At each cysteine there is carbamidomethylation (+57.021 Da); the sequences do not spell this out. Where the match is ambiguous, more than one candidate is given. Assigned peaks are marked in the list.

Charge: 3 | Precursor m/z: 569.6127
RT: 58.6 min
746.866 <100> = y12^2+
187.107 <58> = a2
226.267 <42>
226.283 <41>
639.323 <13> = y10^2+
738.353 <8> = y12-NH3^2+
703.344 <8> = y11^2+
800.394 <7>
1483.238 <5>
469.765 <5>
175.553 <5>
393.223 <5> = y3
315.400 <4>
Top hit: DVSQGIREEYHAFR (confidence 0.90)
Molecular formula: C74H111N23O24 | Theoretical neutral mass: 1705.8172 Da | Explained intensity: 64% | Organism: Chlamydomonas reinhardtii | Stretches of unproven order: D1-V2, G5-H11, A12-R14

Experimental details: Organisms in this study: Synechocystis sp. PCC 6803 and Chlamydomonas reinhardtii. Recorded for this sample: extract: co-immunoprecipitation eluate, in-gel trypsin digest. Proteins were proteolysed with trypsin. Peptide fragmentation: HCD.